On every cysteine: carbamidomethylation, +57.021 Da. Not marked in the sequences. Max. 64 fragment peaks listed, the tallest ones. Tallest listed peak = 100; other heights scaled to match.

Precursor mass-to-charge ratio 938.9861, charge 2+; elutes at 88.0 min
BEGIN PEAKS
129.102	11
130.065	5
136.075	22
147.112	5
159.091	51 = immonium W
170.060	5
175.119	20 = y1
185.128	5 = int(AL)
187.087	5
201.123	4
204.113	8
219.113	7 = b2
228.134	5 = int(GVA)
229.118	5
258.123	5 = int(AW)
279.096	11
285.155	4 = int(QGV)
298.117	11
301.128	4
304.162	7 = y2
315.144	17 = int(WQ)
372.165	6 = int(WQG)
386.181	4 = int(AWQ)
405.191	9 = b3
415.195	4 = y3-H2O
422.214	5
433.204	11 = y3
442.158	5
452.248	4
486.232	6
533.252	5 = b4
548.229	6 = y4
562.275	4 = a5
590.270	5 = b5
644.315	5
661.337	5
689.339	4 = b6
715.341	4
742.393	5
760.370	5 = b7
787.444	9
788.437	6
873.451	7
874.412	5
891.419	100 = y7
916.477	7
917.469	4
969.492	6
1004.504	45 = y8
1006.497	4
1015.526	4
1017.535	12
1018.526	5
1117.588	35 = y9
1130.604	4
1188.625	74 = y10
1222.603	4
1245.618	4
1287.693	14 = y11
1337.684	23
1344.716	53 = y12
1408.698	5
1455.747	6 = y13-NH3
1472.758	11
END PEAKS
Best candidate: FAWQGVALLPFVDEER
ID confidence: 0.99
Other possibilities: -
Elemental formula: C89H129N21O24
Theoretical neutral mass: 1875.9519 Da
Explained intensity: 67%
Backbone bonds with an ion: 12 of 15
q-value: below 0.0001
Source protein: 5'-3' exoribonuclease (A0A7M7QJ59)
Position in protein: 652-667

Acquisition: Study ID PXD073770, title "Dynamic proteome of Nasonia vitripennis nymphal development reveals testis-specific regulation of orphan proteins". The biological material was derived from Nasonia vitripennis. Proteolytic enzyme: trypsin. Instrument for these spectra: Q Exactive HF.